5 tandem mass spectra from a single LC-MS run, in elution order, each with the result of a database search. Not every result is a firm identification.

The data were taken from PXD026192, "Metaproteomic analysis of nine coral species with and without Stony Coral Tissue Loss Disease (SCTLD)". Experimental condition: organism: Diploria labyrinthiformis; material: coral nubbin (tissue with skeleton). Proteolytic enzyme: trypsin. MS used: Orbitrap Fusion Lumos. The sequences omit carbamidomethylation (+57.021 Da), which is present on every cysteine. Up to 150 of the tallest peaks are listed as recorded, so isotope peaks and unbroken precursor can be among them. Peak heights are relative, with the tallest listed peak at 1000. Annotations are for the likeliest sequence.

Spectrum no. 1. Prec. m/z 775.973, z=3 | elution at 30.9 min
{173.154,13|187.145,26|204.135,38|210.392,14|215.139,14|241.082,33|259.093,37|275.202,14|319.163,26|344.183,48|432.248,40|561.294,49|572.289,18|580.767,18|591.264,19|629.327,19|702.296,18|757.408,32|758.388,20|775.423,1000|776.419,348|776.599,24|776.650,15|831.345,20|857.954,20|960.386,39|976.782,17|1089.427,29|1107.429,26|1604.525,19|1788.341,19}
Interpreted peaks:
204.135,y2+
591.264,y5+
1107.429,y9+
702.296,b6+
831.345,b7+
960.386,b8+
1089.427,b9+
ID: KAEEEDEEEEEEEEEEEGK via the M+1 peak
Estimated confidence: fairly high
Next best: nothing close

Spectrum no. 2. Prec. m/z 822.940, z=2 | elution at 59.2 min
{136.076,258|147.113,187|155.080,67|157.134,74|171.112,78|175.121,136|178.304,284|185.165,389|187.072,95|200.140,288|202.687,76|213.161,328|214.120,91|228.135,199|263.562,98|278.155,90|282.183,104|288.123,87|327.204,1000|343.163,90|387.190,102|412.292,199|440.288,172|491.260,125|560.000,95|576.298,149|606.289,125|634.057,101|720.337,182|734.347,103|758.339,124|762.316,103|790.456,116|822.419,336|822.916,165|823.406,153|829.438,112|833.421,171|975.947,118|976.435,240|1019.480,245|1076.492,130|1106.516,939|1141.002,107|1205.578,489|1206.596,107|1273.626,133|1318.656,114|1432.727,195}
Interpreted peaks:
147.113,y1+
278.155,y2+
491.260,y5+
606.289,y6+
720.337,y7+
833.421,y8+
1019.480,y10+
1106.516,y11+
1205.578,y12+
1318.656,y13+
1432.727,y14+
213.161,b2+
327.204,b3+
440.288,b4+
185.165,a2+
412.292,a4+
187.072,internal GE
200.140,internal NI-CO
214.120,internal VN
228.135,internal NI
343.163,internal LNN[Deamidated]
387.190,internal SGEL
ID: IVNIVSGELNN[Deamidated]AAAMK
Estimated confidence: fairly high
Next best: nothing close

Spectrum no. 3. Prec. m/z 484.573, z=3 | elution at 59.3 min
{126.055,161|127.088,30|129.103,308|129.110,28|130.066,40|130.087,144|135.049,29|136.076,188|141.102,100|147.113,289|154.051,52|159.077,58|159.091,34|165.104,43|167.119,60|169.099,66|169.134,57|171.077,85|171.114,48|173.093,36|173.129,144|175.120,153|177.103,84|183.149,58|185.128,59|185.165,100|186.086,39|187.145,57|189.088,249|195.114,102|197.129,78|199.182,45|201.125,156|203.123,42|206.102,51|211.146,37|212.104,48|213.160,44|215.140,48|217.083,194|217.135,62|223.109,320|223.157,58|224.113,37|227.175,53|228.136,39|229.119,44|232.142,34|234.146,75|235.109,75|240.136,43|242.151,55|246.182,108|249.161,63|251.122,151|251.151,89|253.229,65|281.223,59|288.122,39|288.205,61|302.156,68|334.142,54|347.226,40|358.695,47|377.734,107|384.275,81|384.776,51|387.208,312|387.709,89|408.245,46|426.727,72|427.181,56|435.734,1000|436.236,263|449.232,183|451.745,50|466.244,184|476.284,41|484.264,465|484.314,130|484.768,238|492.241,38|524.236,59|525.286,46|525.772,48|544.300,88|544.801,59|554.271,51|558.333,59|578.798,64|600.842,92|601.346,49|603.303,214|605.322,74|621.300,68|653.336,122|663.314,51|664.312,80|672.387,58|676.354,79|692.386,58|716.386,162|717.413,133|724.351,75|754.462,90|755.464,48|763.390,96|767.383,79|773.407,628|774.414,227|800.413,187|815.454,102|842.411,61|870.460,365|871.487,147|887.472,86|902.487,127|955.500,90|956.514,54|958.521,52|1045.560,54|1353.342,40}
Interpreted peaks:
175.120,y1+
232.142,y2+
603.303,y5+
302.156,y5++
815.454,y7+
902.487,y8+
451.745,y8++
189.088,b2+
229.119,y4-NH3++
955.500,y9-H2O+
171.077,b2-H2O+
ID: TSSDSASLVEELGR via the M+1 peak
Estimated confidence: low
Next best: TSYDYNTFITVK, very low

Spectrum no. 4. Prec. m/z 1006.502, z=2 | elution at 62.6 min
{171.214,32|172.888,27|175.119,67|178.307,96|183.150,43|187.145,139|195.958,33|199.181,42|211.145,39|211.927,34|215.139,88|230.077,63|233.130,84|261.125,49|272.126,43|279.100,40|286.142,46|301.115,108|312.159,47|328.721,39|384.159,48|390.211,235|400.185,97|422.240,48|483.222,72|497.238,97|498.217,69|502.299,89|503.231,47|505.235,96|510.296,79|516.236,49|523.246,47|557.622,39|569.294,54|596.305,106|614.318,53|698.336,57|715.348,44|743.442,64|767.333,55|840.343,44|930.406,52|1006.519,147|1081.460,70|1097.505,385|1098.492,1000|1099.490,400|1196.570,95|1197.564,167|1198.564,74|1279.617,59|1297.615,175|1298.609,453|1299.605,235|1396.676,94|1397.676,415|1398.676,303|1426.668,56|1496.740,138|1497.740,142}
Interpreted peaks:
175.119,y1+
390.211,y3+
505.235,y4+
767.333,y6+
930.406,y7+
1098.492,y9+
1197.564,y10+
1298.609,y11+
215.139,b2+
1081.460,y9-NH3+
187.145,a2+
286.142,internal DAV
1099.490,y9+ M+1
1198.564,y10+ M+1
1299.605,y11+ M+1
ID: TITDAVITVPAYFN[Deamidated]DSQR
Estimated confidence: fairly high
Next best: TITDAIVTVPAYFN[Deamidated]DSQR, very low

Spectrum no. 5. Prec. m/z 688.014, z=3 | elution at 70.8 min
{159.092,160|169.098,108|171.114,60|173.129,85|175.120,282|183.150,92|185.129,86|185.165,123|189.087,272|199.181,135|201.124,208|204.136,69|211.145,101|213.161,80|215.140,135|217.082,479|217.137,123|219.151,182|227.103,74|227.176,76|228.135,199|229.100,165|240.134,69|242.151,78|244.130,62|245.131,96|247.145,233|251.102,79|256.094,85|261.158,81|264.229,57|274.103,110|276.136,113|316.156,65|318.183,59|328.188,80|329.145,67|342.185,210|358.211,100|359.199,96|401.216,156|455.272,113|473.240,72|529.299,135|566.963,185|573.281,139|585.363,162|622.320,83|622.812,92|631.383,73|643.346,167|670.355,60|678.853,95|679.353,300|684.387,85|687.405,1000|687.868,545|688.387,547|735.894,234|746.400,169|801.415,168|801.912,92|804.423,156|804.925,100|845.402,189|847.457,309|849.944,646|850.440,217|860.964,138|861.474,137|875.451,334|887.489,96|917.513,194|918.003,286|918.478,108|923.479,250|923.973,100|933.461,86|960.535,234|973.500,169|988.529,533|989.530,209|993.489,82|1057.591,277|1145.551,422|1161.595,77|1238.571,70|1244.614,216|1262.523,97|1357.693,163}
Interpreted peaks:
175.120,y1+
401.216,y3+
643.346,y5+
845.402,y7+
973.500,y8+
1145.551,y10+
573.281,y10++
1244.614,y11+
622.812,y11++
1357.693,y12+
679.353,y12++
735.894,y13++
801.415,y14++
849.944,y15++
566.963,y15+++
923.479,y16++
217.082,b2+
670.355,y12-H2O++
189.087,a2+
342.185,internal PMI
455.272,internal PMIL
801.912,y14++ M+1
850.440,y15++ M+1
923.973,y16++ M+1
ID: SEFPMILVGN[Deamidated]KSDLEPER
Estimated confidence: high
Next best: nothing close